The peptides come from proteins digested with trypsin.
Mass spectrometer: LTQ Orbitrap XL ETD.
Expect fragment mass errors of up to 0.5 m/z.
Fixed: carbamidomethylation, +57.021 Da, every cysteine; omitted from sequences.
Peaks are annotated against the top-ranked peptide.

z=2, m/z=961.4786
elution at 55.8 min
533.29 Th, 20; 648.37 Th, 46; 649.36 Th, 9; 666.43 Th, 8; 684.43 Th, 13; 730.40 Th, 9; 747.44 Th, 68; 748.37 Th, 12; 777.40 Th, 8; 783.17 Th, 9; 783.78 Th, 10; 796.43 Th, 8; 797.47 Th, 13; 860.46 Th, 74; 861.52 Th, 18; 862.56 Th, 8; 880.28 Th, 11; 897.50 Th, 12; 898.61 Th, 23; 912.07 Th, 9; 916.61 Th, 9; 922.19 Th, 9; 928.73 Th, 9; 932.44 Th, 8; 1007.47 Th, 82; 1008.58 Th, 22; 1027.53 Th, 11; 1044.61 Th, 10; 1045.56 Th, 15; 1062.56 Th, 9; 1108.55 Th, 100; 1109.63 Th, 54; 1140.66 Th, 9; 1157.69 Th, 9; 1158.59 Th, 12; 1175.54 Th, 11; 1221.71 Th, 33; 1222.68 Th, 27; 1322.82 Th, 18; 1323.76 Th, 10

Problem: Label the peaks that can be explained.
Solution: [(533.29, "y5"), (648.37, "y6 +D"), (747.44, "y7 +V"), (860.46, "y8 +I"), (1007.47, "y9 +F"), (1108.55, "y10 +T"), (1221.71, "y11 +L"), (1322.82, "y12 +T"), (1062.56, "b9"), (1175.54, "b10 +I"), (730.40, "y7-NH3"), (684.43, "b6-NH3"), (796.43, "b7-H2O"), (797.47, "b7-NH3"), (897.50, "b8-H2O"), (1044.61, "b9-H2O"), (1045.56, "b9-NH3"), (1157.69, "b10-H2O"), (1158.59, "b10-NH3"), (649.36, "y6 13C"), (748.37, "y7 13C"), (861.52, "y8 13C"), (1008.58, "y9 13C"), (1109.63, "y10 13C"), (1222.68, "y11 13C"), (1323.76, "y12 13C")]

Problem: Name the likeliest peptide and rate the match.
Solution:
#1 IEENNTLTFIVDSNANK	99%

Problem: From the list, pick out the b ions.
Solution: b9 and b10.

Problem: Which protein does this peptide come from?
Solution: Putative 60S ribosomal protein L23a (C4B63_30g190, A0A2V2VER9), residues 134 to 150 (other genes whose proteins hold it: 1).